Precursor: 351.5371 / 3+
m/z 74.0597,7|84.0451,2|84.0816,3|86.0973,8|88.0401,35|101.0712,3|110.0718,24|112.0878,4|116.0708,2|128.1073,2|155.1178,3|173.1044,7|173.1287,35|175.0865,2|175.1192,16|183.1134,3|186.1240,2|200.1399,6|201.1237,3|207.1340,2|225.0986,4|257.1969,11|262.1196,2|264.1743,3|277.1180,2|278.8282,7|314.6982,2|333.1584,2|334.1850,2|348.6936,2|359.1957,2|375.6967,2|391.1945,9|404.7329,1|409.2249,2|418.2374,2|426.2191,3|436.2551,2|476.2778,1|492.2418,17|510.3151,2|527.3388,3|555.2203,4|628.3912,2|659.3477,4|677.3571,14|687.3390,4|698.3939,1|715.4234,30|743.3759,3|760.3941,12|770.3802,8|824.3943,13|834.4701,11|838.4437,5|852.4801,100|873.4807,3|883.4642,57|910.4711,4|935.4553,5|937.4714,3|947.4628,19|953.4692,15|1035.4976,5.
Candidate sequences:
* TVHSTPVRR, 0.99
Calculated mass: 1051.5887 Da
Matched intensity: 44%
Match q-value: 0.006
Taxon: Homo sapiens
Observed mass: 1051.589 Da
Order not shown by the fragments: P6-R8
Peaks accounted for: 852.4801 = y_7, 173.1287 = a_2, 715.4234 = y_6, 110.0718 = imm H, 175.1192 = y_1, 834.4701 = y_7-H2O, 74.0597 = a_1, 225.0986 = internal-HS, 112.0878 = imm R-NH3, 264.1743 = y_4(2+), 183.1134 = b_2-H2O, 527.3388 = y_4, 201.1237 = b_2, 510.3151 = y_4-NH3, 314.6982 = y_5(2+), 207.1340 = y_3-NH3(2+), 628.3912 = y_5, 698.3939 = y_6-NH3, 476.2778 = y_8(2+)
Apparently also in the isolation window: NLM[+15.9949]GKTSER/3 at m/z 351.18, with 391.1945 = y_3, 492.2418 = y_4, 677.3571 = y_6, 824.3943 = y_7, 937.4714 = y_8

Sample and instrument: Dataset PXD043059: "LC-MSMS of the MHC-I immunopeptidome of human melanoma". This one is from Homo sapiens. Recorded for this sample: extract: MHC class I immunoprecipitated peptides. Data were acquired on peptides that had not been treated with a protease. Mass spectrometer used: orbitrap.